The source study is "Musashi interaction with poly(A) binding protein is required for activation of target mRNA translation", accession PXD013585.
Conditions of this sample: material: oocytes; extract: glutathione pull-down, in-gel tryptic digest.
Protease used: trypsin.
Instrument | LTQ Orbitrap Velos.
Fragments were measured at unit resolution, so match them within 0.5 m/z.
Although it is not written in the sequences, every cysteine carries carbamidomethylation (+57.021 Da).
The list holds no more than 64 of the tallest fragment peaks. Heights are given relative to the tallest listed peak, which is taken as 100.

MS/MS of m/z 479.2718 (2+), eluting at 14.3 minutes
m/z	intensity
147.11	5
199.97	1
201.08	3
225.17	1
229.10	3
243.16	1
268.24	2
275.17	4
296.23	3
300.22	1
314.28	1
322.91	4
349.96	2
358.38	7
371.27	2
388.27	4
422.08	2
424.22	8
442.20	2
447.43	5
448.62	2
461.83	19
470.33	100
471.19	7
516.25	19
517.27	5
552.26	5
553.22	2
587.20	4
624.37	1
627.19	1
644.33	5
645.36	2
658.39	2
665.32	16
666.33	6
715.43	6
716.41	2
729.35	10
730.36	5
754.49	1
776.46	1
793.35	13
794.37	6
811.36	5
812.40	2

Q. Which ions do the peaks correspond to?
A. 147.11 [y1+], 201.08 [a2+], 229.10 [b2+], 371.27 [b4+], 424.22 [b5-H2O+], 442.20 [b5+], 470.33 [precursor-H2O++], 516.25 [y5+], 517.27 [y5+ iso1], 587.20 [y6+], 729.35 [y8+], 730.36 [y8+ iso1], 793.35 [b9-H2O+], 811.36 [b9+], 812.40 [b9+ iso1]

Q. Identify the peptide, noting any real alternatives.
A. VEAAAAQLGK
Est. probability: 95%